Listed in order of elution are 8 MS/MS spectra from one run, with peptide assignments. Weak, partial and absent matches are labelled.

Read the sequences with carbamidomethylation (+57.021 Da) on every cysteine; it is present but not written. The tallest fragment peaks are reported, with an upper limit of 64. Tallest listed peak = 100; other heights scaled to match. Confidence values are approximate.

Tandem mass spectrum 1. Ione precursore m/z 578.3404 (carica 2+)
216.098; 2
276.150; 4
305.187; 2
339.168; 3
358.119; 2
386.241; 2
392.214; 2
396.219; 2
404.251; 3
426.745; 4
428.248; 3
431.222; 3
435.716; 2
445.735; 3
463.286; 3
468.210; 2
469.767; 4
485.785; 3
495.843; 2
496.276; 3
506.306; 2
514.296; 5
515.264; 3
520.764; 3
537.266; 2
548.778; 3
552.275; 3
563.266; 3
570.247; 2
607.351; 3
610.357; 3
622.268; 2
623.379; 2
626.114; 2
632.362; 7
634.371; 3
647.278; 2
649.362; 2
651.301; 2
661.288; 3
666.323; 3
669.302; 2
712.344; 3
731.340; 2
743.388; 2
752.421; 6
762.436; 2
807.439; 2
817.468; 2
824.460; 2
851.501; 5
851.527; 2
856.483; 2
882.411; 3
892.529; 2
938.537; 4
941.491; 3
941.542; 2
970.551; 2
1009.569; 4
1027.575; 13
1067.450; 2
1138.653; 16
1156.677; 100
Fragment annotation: 305.187 y3; 404.251 y4; 632.362 y6; 970.551 y9; 485.785 y9 2+; 1027.575 y10; 514.296 y10 2+; 623.379 b6; 752.421 b7; 851.501 b8; 938.537 b9; 469.767 b9 2+; 1009.569 b10; 386.241 y4-H2O; 743.388 y7-NH3; 856.483 y8-NH3; 428.248 y8-H2O 2+; 506.306 b5-H2O; 496.276 b10-H2O 2+
Leading candidate: KGPLQVEVSAK
Conf.: 99%
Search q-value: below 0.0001

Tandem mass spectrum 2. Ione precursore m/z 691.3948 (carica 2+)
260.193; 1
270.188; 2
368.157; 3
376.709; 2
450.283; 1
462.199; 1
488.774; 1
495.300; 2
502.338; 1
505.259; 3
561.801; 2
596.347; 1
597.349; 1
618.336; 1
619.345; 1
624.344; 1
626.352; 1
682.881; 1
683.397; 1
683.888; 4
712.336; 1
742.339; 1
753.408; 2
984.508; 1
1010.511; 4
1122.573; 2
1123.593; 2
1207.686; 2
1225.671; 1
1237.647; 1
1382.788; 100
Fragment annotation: 260.193 y2; 1225.671 y10; 270.188 b2; 495.300 b4; 624.344 b5; 376.709 b6 2+; 505.259 b8 2+; 1122.573 b9; 561.801 b9 2+; 618.336 b10 2+; 1207.686 y10-H2O; 596.347 a5; 682.881 precursor-NH3 2+
Leading candidate: RLPQEQQELLK
Conf.: 90%
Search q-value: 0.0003

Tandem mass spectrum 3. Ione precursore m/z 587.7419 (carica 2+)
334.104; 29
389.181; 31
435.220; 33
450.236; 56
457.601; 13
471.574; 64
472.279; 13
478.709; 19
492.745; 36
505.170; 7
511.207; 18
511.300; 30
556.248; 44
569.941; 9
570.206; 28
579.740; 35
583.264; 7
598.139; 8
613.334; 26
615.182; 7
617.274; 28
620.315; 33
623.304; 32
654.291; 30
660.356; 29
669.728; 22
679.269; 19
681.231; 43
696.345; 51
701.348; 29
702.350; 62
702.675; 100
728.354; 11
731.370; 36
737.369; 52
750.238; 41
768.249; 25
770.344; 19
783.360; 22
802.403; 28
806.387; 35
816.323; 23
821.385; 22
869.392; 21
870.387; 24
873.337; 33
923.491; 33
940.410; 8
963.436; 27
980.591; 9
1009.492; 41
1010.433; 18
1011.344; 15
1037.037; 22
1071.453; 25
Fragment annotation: 623.304 y5; 770.344 y6; 478.709 y8 2+; 681.231 b6; 768.249 b7; 750.238 b7-H2O
Leading candidate: MSADM(+15.99)ESIM(+15.99)K
Conf.: 85%

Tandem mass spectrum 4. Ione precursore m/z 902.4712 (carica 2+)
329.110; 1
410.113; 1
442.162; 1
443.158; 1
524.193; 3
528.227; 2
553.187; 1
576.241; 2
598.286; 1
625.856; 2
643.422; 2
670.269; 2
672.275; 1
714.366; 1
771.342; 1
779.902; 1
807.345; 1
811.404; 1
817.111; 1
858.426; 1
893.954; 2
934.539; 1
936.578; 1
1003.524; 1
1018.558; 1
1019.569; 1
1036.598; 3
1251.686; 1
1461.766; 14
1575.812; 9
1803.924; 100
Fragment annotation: 643.422 y5; 934.539 y7; 1461.766 y12; 1575.812 y13; 670.269 b6; 1018.558 y8-NH3; 779.902 y13-NH3 2+; 893.954 precursor-NH3 2+; 1803.924 precursor; 528.227 int. PDDVT; 1019.569 y8-NH3 13C
Leading candidate: VENPDDVTYQNIIKR
Conf.: 90%
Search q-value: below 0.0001

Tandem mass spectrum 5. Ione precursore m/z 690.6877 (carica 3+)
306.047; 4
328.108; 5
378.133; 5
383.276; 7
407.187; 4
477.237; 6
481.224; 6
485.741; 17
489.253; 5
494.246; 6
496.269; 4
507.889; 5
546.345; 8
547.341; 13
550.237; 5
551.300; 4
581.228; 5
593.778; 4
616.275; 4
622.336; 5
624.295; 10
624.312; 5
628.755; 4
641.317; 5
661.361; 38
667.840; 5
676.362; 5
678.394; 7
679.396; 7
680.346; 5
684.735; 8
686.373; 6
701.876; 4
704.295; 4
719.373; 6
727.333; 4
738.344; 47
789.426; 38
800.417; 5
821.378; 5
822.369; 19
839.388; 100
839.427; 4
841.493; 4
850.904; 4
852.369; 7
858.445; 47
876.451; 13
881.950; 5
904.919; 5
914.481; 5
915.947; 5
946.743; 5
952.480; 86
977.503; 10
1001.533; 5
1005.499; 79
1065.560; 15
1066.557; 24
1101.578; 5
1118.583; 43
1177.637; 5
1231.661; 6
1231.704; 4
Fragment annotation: 624.295 y5; 738.344 y6; 839.388 y7; 952.480 y8; 1065.560 y9; 641.317 y11 2+; 383.276 b3; 546.345 b4; 661.361 b5; 789.426 b6; 876.451 b7; 1005.499 b8; 1118.583 b9; 1231.661 b10; 407.187 y3-NH3; 821.378 y7-H2O; 822.369 y7-NH3; 858.445 b7-H2O; 494.246 b8-H2O 2+; 1101.578 b9-NH3; 977.503 a8
Leading candidate: RLIYDQSELITNEANYK
Conf.: 99%
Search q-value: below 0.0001

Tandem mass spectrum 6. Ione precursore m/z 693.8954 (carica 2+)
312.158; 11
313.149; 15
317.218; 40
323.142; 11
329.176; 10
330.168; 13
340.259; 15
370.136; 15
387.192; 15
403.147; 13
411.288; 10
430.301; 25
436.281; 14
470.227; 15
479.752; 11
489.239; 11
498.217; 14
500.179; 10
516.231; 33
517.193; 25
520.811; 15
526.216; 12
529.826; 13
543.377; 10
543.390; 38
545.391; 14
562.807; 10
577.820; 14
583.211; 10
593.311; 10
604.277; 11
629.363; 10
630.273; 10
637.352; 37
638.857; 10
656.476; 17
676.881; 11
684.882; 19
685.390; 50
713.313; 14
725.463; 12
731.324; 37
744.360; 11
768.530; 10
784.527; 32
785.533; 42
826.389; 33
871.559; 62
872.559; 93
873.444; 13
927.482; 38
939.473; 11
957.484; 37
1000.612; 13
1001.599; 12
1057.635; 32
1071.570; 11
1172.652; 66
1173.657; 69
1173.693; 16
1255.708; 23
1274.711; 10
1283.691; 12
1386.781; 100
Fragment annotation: 317.218 y3; 430.301 y4; 543.390 y5; 656.476 y6; 784.527 y7; 871.559 y8; 436.281 y8 2+; 1000.612 y9; 1057.635 y10; 1172.652 y11; 637.352 y12 2+; 330.168 b3; 387.192 b4; 516.231 b5; 731.324 b7; 957.484 b9; 520.811 y10-NH3 2+; 577.820 y11-H2O 2+; 1255.708 y12-H2O; 312.158 b3-H2O; 498.217 b5-H2O; 713.313 b7-H2O; 826.389 b8-H2O; 939.473 b9-H2O; 684.882 precursor-H2O 2+; 685.390 precursor-NH3 2+; 1386.781 precursor; 340.259 int. IIL; 403.147 int. TDGE; 1173.657 y11 13C
Leading candidate: LTDGESQIILAVK
Conf.: 99%
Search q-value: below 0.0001

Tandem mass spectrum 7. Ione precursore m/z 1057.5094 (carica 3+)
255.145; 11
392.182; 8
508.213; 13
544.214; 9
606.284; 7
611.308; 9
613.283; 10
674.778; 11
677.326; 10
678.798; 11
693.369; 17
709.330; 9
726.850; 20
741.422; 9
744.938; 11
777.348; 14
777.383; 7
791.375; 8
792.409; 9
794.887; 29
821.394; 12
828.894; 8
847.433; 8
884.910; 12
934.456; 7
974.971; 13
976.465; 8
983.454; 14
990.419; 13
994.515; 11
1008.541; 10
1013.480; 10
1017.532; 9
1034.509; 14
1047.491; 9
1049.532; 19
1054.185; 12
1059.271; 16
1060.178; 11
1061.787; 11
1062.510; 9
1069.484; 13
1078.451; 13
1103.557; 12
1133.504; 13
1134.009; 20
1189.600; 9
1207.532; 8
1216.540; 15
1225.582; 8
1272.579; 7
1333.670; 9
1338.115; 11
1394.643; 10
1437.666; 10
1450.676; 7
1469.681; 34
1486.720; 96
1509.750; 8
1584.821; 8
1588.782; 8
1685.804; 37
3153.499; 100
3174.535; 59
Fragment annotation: 741.422 y6; 1017.532 y8; 1486.720 y12; 392.182 b3; 606.284 b5; 677.326 b6; 934.456 b8; 1062.510 b9; 1225.582 b10; 613.283 b10 2+; 726.850 b12 2+; 255.145 y2-NH3; 611.308 y5-NH3; 1469.681 y12-NH3; 1133.504 b19-NH3 2+; 1134.009 b19-NH3 2+ 13C
Leading candidate: IDYDVAKEQYLNMTPNEEEFLENLPR
Conf.: 90%
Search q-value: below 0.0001

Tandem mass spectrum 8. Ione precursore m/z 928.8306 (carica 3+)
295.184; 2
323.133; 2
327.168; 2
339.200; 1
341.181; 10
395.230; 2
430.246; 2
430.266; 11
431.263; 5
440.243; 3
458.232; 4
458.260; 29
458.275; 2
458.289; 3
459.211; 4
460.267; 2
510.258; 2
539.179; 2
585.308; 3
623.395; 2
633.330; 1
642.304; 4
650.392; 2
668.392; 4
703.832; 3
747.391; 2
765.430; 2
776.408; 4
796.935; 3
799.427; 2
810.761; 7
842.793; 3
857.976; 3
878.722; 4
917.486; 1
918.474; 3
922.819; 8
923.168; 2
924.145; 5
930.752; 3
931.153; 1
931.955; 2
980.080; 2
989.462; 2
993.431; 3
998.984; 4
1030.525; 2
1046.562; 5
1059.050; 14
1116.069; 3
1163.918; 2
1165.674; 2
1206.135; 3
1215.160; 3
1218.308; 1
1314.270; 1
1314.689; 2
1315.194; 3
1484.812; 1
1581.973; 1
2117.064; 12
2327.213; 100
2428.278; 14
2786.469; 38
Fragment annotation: 747.391 y7; 917.486 y9; 2117.064 y19; 1059.050 y19 2+; 2327.213 y21; 2428.278 y22; 1314.689 y24 2+; 458.260 b5; 668.392 b7; 1206.135 y22-NH3 2+; 339.200 b4-H2O; 440.243 b5-H2O; 650.392 b7-H2O; 430.266 a5; 922.819 precursor-H2O 3+; 923.168 precursor-NH3 3+; 1315.194 y24 2+ 13C
Leading candidate: GVSLTPLPETEKPNYIQGLIDDAVSK
Conf.: 60%

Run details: The sample was obtained from Flavobacterium johnsoniae. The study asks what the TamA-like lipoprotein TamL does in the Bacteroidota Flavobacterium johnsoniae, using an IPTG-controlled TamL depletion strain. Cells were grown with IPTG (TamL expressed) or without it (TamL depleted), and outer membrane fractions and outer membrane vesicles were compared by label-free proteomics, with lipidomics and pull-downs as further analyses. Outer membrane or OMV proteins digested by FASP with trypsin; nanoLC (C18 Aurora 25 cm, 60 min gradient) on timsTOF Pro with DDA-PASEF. For digestion, trypsin was used. Instrument of acquisition: timsTOF Pro.